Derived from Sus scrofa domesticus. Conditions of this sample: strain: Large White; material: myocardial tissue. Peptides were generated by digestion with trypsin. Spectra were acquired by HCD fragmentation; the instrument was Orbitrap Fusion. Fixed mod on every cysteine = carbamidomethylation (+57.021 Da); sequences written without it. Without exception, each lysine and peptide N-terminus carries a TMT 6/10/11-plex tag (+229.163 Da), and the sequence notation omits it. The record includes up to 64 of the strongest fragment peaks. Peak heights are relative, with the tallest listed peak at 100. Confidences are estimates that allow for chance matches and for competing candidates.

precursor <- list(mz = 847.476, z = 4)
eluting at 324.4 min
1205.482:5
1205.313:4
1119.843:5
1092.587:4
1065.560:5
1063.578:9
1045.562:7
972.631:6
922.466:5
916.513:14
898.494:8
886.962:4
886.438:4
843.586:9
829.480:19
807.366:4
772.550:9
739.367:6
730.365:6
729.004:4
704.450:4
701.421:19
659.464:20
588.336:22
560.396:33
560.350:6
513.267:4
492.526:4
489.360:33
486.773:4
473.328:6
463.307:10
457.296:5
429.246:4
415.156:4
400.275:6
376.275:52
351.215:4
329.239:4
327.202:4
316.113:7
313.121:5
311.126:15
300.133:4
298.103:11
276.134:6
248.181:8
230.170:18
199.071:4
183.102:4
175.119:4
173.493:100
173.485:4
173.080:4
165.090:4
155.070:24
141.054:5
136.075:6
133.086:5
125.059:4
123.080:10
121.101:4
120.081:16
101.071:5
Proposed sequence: VAGMLQSFQGNDVAAIAGGLVDAEALVALK
Assignment confidence: secure
Mods: only the fixed ones
Calculated mass: 3385.8685 Da
Explained intensity: 53%
Cleavages seen: 15 of 29
Observed mass: 3385.875 Da
Residues the ladder does not order: Q9-A23
Peak labels: 101.071 = imm(Q) | 120.081 = imm(F) | 230.170 = intact tag | 276.134 = int. FQ | 298.103 = int. DAE-H2O | 300.133 = int. QGN | 316.113 = int. DAE | 327.202 = int. AAIA | 329.239 = b1 | 376.275 = y1 | 400.275 = b2 | 415.156 = int. QGND | 457.296 = b3 | 489.360 = y2 | 560.396 = y3 | 588.336 = b4 | 659.464 = y4 | 701.421 = b5 | 772.550 = y5 | 829.480 = b6 | 843.586 = y6 | 898.494 = b7-H2O | 916.513 = b7 | 972.631 = y7 | 1045.562 = b8-H2O | 1063.578 = b8